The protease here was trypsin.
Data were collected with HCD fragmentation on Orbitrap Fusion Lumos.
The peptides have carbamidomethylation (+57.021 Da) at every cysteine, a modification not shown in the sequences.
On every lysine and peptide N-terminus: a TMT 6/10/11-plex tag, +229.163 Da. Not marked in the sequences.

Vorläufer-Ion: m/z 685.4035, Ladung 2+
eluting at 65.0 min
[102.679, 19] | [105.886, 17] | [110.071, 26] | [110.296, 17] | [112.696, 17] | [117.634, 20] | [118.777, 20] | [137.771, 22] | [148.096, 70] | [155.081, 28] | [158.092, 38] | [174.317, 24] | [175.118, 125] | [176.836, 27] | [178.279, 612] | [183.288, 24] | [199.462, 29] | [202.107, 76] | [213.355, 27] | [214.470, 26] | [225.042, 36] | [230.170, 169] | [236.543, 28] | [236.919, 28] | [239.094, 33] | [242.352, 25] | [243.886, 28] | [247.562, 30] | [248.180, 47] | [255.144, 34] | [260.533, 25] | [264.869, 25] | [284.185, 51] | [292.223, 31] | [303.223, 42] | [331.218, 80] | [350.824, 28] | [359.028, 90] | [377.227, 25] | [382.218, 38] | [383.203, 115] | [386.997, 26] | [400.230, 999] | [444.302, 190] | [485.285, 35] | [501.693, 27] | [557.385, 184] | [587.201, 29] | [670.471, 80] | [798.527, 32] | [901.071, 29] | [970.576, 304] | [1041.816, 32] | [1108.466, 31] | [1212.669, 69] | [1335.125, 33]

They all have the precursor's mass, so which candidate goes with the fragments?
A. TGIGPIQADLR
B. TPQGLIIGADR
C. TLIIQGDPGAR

Chosen: C (TLIIQGDPGAR).

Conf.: 0.99
What each peak is:
- int PG, 155.081
- y1-NH3, 158.092
- y1, 175.118
- tag ion, 230.170
- a1, 303.223
- b1, 331.218
- y4-H2O, 382.218
- y4-NH3, 383.203
- y4, 400.230
- b2, 444.302
- b3, 557.385
- b4, 670.471
- b5, 798.527
- b7, 970.576